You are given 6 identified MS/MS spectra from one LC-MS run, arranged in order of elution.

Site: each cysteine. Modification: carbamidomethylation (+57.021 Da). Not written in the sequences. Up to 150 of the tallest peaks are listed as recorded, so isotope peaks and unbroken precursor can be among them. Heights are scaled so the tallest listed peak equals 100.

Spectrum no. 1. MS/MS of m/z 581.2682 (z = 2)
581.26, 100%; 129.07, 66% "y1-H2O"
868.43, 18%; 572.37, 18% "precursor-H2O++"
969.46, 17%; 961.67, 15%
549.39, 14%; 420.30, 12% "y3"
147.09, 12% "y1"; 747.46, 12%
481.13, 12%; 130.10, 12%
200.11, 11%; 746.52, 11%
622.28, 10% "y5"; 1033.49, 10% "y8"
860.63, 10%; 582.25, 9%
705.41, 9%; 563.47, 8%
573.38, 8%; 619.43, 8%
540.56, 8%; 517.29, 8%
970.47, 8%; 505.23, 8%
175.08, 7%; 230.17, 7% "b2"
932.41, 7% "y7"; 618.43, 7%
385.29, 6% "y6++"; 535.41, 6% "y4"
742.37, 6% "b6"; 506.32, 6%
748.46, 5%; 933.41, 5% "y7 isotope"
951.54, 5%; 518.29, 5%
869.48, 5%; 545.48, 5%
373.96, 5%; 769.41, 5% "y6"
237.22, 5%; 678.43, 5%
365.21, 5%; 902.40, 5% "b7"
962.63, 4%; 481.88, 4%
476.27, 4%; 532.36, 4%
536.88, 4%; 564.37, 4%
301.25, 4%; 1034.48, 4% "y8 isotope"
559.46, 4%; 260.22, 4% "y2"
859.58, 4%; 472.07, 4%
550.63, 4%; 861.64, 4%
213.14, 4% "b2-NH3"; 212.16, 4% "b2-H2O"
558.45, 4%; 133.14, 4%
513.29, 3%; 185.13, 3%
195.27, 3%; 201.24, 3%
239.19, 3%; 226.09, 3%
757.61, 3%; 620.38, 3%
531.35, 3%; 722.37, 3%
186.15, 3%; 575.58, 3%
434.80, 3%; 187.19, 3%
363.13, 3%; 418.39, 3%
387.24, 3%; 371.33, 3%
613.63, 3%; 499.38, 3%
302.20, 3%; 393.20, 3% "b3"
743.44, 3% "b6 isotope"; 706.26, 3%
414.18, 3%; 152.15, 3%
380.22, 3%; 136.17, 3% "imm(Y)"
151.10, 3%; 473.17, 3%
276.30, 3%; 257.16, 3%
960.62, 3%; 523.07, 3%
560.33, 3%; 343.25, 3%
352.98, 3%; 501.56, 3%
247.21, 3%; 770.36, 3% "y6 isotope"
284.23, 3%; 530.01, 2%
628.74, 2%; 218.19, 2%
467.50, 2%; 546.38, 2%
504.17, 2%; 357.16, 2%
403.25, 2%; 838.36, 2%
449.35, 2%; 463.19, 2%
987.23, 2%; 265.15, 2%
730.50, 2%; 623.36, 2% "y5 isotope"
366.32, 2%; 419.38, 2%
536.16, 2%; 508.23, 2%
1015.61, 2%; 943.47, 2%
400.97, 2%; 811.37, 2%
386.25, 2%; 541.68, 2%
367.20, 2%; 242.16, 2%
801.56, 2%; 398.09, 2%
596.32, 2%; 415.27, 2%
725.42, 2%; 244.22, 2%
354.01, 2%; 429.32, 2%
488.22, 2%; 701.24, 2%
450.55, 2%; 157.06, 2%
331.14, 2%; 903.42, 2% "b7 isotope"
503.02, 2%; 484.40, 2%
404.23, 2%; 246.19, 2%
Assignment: KTYM(ox)SDCLK
ID confidence: high, 99%
Mass error: +1.1 ppm
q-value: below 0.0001
Protein: Phosphate starvation-inducible protein PsiF (psiF, P0AFM4)
Location: 51-59

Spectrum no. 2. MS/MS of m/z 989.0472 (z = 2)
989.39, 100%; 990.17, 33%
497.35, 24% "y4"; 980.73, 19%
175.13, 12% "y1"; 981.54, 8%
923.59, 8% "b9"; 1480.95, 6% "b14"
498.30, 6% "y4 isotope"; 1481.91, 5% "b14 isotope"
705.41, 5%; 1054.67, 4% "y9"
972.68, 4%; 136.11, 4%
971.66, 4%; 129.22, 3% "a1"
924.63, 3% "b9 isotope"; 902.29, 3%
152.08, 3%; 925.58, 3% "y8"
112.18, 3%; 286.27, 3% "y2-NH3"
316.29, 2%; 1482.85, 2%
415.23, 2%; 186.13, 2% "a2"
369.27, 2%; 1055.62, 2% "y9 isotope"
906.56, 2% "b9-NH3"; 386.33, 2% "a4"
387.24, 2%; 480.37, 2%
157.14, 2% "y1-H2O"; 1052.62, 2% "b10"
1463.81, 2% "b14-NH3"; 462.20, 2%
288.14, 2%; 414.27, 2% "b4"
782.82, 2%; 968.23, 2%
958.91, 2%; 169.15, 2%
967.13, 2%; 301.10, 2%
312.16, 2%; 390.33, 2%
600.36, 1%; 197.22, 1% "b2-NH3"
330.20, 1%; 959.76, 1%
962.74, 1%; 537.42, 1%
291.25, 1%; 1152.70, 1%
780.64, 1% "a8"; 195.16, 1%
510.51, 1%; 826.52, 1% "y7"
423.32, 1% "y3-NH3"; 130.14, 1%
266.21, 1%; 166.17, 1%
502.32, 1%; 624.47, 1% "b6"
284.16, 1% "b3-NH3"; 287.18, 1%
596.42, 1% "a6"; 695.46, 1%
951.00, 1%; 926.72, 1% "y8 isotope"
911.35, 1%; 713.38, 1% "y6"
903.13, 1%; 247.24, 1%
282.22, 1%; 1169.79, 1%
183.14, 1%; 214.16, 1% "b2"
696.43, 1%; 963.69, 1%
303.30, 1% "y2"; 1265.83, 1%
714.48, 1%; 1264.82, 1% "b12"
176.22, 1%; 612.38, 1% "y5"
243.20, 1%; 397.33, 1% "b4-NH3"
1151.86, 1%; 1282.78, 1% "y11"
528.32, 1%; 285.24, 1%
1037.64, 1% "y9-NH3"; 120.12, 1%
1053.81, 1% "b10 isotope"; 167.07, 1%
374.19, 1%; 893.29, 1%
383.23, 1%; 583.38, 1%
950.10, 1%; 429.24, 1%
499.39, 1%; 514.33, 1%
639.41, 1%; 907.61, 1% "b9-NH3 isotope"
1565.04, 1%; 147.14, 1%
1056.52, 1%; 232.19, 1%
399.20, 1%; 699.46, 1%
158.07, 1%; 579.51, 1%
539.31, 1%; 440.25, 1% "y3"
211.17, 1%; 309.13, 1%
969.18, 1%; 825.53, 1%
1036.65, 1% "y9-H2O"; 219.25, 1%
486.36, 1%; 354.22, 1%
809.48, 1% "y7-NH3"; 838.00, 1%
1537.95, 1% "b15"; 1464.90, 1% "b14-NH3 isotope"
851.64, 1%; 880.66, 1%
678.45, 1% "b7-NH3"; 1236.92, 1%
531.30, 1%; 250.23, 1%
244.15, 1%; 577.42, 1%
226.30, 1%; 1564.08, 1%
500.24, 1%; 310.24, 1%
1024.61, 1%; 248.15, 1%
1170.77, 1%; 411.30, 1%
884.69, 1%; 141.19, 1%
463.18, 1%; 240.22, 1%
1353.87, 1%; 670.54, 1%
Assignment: RGSLPIALDEVITDGHKR
ID confidence: high, 99%
Mass error: -0.2 ppm
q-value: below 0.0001
Protein: Bifunctional aldehyde-alcohol dehydrogenase AdhE (adhE, P0A9Q8)
Location: 464-481

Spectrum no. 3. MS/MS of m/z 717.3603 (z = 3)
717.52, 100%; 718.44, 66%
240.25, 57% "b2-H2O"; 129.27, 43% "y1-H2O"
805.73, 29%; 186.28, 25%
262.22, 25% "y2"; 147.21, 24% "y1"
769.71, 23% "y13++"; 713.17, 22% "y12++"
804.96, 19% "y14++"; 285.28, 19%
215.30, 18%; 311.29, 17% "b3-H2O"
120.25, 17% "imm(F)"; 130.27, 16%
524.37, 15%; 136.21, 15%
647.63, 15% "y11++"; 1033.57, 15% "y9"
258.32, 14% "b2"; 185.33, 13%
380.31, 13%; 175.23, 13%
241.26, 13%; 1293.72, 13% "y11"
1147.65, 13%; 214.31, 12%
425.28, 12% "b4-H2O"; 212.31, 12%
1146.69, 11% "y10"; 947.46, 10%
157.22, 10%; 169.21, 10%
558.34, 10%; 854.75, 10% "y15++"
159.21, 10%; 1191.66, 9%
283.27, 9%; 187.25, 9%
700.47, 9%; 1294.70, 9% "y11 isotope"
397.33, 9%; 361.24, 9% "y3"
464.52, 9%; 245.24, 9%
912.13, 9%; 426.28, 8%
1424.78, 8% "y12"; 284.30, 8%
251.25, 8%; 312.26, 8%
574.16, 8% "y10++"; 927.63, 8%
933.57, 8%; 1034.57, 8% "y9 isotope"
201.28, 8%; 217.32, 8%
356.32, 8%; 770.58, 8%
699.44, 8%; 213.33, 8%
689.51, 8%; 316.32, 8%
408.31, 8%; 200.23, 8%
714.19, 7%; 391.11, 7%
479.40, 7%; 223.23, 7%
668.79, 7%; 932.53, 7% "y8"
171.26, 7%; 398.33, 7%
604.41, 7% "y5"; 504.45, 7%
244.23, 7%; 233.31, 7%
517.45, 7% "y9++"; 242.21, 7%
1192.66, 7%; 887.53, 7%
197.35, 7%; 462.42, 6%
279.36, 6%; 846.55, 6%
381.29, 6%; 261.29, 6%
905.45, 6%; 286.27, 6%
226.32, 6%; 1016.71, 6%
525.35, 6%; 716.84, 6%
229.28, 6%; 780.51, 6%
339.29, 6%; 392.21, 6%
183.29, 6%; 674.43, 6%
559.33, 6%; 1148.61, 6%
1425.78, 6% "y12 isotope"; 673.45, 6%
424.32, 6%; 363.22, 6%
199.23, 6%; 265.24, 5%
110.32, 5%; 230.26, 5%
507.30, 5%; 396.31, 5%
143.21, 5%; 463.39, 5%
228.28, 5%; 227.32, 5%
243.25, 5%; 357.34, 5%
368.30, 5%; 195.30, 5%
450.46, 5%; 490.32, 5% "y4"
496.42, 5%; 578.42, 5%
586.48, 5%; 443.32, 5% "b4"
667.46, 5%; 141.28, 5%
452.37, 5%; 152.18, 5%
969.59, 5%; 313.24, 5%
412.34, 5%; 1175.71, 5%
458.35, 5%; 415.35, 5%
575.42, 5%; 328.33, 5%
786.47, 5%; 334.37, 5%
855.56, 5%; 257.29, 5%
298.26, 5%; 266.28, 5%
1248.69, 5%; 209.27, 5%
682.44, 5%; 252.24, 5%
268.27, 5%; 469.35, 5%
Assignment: EQANVALMFLTGRDNEVDK
ID confidence: high, 99%
Mass error: +5.4 ppm
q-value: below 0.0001
Protein: Aerobic respiration control protein ArcA (arcA, P0A9Q3)
Location: 71-89

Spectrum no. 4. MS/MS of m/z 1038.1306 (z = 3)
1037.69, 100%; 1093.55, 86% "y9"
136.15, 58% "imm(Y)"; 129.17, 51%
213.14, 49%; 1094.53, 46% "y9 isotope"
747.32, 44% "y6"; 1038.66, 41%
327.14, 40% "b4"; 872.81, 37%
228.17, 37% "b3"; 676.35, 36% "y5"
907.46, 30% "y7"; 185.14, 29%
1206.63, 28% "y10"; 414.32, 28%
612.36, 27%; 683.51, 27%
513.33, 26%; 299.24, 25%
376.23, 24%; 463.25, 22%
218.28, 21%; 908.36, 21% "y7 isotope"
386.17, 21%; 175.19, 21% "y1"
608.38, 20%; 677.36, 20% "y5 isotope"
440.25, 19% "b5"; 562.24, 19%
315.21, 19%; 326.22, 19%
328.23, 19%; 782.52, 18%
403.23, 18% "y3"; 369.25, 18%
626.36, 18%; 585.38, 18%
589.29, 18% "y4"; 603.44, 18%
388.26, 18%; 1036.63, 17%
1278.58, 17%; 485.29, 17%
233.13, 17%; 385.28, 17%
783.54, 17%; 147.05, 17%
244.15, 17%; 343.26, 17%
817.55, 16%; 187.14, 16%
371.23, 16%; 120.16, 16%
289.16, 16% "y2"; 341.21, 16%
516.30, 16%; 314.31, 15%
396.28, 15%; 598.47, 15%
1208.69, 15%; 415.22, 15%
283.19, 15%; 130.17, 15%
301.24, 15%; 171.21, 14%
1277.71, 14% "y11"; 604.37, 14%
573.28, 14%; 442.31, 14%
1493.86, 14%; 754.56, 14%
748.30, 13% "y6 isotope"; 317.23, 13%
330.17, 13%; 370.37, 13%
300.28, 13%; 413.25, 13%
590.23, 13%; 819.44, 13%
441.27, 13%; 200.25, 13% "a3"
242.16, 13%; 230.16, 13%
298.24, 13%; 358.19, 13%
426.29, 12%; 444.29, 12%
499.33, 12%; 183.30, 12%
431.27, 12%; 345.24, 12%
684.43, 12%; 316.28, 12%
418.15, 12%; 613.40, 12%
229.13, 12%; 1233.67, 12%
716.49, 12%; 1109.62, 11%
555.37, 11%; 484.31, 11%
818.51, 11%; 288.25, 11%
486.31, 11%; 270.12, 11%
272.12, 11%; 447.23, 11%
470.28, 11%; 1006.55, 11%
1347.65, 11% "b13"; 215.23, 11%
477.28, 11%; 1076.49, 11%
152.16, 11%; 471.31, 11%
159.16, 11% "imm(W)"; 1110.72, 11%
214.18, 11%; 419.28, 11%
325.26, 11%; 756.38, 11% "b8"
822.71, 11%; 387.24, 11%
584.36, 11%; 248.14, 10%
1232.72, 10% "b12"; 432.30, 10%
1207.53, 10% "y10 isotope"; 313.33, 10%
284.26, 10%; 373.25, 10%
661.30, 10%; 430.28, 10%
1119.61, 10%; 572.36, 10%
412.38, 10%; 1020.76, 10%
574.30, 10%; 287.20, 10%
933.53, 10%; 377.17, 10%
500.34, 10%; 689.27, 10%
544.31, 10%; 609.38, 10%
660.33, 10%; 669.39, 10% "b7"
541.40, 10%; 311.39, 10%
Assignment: GGIVINDSCQTSDPDIYAIGECASWNNR
ID confidence: fairly high, 90%
Mass error: +1.2 ppm
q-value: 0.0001
Protein: Nitrite reductase (NADH) large subunit (nirB, P08201)
Location: 261-288

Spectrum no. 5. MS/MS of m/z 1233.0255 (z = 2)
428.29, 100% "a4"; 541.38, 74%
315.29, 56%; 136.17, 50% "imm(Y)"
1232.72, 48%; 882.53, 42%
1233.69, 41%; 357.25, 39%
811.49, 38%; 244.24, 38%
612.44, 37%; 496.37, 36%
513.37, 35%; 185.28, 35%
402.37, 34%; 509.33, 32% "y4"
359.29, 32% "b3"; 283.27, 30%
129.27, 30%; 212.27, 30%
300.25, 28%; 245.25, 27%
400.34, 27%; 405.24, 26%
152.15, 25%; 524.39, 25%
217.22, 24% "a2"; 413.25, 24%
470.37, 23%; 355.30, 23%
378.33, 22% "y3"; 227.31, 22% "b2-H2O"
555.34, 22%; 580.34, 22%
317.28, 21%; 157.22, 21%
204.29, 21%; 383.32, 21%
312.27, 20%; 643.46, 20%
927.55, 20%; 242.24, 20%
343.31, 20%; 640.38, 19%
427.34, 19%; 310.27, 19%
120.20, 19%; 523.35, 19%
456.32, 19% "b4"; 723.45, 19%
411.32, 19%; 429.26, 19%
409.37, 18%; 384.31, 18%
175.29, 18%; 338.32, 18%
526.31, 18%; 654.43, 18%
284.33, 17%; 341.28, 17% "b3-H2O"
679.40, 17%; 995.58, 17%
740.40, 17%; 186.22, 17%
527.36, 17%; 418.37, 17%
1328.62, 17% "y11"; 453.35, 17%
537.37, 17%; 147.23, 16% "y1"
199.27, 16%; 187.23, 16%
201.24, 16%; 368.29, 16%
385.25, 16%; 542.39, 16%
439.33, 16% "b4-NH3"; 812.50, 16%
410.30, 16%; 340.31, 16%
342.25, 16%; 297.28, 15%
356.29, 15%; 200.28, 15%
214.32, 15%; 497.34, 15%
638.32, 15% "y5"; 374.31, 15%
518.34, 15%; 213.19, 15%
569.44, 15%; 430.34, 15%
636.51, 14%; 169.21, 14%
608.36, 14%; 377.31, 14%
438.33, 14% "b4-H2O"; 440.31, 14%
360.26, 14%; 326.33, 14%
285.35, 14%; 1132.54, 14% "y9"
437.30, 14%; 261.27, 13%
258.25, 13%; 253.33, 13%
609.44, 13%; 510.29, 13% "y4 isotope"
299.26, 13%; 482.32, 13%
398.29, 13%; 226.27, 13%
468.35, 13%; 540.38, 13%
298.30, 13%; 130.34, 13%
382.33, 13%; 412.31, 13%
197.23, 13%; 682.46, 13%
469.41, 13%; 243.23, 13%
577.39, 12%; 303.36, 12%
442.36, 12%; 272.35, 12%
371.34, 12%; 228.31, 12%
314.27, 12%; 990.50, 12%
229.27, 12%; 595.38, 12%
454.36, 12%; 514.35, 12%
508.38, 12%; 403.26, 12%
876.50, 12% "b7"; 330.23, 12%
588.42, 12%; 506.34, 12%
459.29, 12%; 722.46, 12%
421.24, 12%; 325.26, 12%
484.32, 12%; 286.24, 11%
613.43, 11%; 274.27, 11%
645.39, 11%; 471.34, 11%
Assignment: FPNPFCLSSSPVGNCYEMCAK
ID confidence: fairly high, 90%
Mass error: +1.8 ppm
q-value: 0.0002
Protein: NAD-dependent dihydropyrimidine dehydrogenase subunit PreA (preA, Q8X643)
Location: 15-35

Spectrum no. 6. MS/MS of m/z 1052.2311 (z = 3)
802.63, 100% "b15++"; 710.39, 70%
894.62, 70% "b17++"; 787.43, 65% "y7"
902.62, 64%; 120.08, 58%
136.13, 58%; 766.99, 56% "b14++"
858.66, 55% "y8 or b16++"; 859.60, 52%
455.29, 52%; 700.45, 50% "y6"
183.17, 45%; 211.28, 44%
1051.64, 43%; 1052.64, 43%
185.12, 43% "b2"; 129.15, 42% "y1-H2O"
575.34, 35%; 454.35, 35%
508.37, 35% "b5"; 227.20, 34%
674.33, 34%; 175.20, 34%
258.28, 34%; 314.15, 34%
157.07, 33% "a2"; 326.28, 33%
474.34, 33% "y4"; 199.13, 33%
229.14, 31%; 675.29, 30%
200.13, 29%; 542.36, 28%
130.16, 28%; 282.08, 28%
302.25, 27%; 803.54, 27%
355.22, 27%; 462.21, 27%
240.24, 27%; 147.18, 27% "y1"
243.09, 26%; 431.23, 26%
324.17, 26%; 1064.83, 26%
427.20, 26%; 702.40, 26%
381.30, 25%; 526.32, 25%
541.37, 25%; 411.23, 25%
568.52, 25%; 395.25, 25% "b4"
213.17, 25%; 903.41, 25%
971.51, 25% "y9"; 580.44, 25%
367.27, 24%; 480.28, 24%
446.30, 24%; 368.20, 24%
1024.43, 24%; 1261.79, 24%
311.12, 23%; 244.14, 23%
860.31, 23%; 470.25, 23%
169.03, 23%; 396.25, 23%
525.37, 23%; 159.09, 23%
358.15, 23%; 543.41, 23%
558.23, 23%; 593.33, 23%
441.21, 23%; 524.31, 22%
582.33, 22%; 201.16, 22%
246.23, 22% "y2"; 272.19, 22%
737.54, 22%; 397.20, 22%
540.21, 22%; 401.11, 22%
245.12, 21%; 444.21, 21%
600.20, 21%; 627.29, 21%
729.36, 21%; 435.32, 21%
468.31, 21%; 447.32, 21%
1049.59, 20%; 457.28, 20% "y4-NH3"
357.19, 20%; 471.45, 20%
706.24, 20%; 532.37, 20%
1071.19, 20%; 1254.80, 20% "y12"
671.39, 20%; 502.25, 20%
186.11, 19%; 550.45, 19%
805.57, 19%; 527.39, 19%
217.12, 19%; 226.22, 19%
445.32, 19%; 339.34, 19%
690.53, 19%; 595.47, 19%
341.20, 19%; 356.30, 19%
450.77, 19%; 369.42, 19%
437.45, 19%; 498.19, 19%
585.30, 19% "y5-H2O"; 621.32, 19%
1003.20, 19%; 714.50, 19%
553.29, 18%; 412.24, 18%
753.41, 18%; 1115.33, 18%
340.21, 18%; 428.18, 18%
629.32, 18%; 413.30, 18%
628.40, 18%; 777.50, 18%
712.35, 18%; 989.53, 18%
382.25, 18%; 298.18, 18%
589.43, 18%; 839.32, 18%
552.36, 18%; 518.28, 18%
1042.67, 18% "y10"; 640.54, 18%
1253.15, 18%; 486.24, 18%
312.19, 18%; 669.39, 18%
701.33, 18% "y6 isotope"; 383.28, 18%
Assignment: ALPILLDCDPGHDDAIAIVLALASPELDVK
ID confidence: high, 99%
Mass error: +2.6 ppm
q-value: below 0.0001
Protein: Pyrimidine-specific ribonucleoside hydrolase RihA (rihA, Q8XBL8)
Location: 2-31

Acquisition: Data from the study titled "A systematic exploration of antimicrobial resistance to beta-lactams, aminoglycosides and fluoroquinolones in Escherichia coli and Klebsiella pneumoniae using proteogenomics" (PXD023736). Source organism: Escherichia coli. Overnight Mueller-Hinton II broth cultures pelleted; lysis in deoxycholate buffer with heat and sonication, reduction, alkylation, acetone precipitation, trypsin digestion; nano-LC C18 90-min gradient, Orbitrap Fusion Lumos DDA, HCD with ion trap MS/MS. The sample: material: cell pellet; medium: Mueller-Hinton II broth; time: overnight culture. Proteins were proteolysed with trypsin. Setup: Orbitrap Fusion Lumos, HCD. Fragment m/z values are accurate only to about 0.5.